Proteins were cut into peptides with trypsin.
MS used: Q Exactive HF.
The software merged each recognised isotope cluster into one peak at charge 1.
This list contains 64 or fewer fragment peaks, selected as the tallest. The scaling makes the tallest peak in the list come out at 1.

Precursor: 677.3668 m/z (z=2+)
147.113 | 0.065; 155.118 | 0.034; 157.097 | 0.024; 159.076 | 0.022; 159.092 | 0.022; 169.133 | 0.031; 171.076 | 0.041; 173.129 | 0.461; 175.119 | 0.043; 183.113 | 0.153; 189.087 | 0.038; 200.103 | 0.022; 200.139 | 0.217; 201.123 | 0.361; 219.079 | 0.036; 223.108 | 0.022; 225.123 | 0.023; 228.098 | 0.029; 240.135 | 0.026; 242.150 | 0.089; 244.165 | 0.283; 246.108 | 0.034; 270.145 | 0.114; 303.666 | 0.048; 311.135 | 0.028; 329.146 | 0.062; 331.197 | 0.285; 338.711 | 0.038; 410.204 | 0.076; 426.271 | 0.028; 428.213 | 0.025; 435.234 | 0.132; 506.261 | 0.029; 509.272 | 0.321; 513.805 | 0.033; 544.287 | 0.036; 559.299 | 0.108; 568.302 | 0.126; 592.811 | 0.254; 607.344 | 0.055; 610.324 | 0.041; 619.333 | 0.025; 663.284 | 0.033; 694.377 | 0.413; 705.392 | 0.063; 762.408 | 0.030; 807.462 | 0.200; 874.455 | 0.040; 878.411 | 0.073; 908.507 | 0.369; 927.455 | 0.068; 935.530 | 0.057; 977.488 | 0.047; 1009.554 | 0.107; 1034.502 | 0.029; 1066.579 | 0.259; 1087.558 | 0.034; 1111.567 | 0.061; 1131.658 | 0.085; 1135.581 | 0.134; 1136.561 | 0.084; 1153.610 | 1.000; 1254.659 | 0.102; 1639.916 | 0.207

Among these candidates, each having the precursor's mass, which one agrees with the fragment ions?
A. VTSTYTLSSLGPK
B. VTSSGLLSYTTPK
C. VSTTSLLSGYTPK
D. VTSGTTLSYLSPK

It's D: VTSGTTLSYLSPK. In terms of matched b and y ions, the counts are 6 for A, 6 for B, 4 for C and 12 for D.

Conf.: 0.99
Identified fragments:
  147.113 y(1)
  159.076 int. GT
  171.076 int. TS-H2O
  173.129 a(2)
  183.113 b(2)-H2O
  189.087 int. TS
  201.123 b(2)
  228.098 int. TSG-H2O
  244.165 y(2)
  246.108 int. TSG
  270.145 b(3)-H2O
  331.197 y(3)
  426.271 y(4)-H2O
  428.213 b(5)-H2O
  568.302 y(11)-H2O^2
  607.344 y(5)
  694.377 y(6)
  807.462 y(7)
  908.507 y(8)
  1009.554 y(9)
  1066.579 y(10)
  1153.610 y(11)
  1254.659 y(12)